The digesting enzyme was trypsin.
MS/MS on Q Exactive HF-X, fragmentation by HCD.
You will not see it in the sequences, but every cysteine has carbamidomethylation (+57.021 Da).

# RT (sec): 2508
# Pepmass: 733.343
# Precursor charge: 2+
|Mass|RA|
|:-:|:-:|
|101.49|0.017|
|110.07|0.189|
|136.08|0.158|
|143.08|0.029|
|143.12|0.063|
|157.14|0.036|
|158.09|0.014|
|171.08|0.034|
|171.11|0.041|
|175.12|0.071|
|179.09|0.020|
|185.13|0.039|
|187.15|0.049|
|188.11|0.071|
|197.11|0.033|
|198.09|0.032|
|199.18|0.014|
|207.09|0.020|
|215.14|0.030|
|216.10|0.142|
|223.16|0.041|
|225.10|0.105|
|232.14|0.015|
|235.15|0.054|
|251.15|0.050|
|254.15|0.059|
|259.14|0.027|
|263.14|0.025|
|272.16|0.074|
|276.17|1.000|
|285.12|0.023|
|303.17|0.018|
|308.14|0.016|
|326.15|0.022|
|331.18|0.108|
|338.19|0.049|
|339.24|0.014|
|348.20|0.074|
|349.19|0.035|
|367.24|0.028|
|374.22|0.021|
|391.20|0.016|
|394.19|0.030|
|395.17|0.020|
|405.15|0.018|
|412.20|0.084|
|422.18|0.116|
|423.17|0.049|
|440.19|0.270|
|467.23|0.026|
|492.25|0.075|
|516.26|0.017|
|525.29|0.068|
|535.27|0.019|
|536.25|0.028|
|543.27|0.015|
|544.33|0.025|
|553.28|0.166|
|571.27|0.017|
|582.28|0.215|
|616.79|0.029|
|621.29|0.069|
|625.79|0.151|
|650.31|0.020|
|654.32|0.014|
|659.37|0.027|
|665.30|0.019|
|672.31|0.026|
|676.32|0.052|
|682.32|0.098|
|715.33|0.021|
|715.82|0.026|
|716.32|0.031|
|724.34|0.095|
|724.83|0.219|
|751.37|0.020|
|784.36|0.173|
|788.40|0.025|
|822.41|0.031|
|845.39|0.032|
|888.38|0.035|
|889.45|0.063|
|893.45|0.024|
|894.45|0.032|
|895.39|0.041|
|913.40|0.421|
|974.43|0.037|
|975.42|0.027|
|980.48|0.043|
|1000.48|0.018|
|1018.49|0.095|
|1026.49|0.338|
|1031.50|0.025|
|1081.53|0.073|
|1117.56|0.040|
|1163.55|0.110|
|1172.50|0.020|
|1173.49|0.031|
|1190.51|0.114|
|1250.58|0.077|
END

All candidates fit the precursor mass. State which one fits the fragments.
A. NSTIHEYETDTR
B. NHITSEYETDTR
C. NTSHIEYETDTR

Pick C, NTSHIEYETDTR.

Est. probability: 99%
Fragment ions:
  110.07 immonium H
  136.08 immonium Y
  158.09 y1-NH3
  175.12 y1
  188.11 a2
  197.11 int SH-CO
  198.09 b2-H2O
  207.09 int SH-H2O
  216.10 b2
  223.16 int HI-CO
  225.10 int SH
  251.15 int HI
  259.14 y2-NH3
  276.17 y2
  285.12 b3-H2O
  308.14 int TSH-H2O
  326.15 int TSH
  338.19 int SHI
  391.20 y3
  412.20 a4
  422.18 b4-H2O
  423.17 b4-NH3
  440.19 b4
  467.23 int SHIE
  492.25 y4
  525.29 a5
  535.27 b5-H2O
  536.25 b5-NH3
  553.28 b5
  582.28 y9(2+)
  616.79 y10-H2O(2+)
  621.29 y5
  625.79 y10(2+)
  665.30 b6-NH3
  676.32 y11(2+)
  682.32 b6
  724.34 precursor-H2O(2+)
  724.83 precursor-NH3(2+)
  784.36 y6
  845.39 b7
  895.39 y7-H2O
  913.40 y7
  974.43 b8
  1026.49 y8
  1163.55 y9
  1172.50 b10-H2O
  1173.49 b10-NH3
  1190.51 b10
  1250.58 y10